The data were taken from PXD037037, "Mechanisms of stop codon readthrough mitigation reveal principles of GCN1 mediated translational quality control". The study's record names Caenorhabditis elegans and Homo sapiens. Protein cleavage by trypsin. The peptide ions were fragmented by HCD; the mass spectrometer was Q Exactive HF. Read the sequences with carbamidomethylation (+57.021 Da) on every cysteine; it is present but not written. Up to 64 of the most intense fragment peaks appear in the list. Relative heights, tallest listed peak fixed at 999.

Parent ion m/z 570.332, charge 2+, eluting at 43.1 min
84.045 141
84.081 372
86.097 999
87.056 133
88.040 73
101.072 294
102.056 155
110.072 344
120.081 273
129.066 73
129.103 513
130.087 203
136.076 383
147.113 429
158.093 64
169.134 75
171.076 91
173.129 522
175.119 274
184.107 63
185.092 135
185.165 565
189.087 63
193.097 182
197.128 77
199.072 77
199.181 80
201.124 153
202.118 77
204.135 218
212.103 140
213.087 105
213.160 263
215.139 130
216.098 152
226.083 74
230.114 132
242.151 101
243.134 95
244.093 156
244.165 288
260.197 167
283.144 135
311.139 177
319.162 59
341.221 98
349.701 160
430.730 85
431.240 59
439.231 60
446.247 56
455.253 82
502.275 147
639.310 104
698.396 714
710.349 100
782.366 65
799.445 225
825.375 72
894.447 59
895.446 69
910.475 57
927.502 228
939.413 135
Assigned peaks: 84.045: imm. Q-NH3, 86.097: imm. L/I, 101.072: imm. Q, 158.093: y1-NH3, 175.119: y1, 185.165: a2, 213.160: b2, 341.221: b3, 349.701: y6++, 431.240: y3, 455.253: y8-H2O++, 502.275: y4, 698.396: y6, 799.445: y7, 910.475: y8-NH3, 927.502: y8
Candidate: VIQTPVAQQR (secure)
Chemical formula: C49H86N16O15
Theoretical neutral mass: 1138.6459 Da
Bond coverage: 6 of 9
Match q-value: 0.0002
From protein: Prion-like-(Q/N-rich)-domain-bearing protein (pqn-53, Q21793)
Organism: Caenorhabditis elegans
Measured neutral mass: 1138.649 Da
Likely co-fragmented peptide: SLNDAAETYR/2 at m/z 570.27, with 201.124: b2, 439.231: y3, 639.310: y5, 710.349: y6, 825.375: y7, 939.413: y8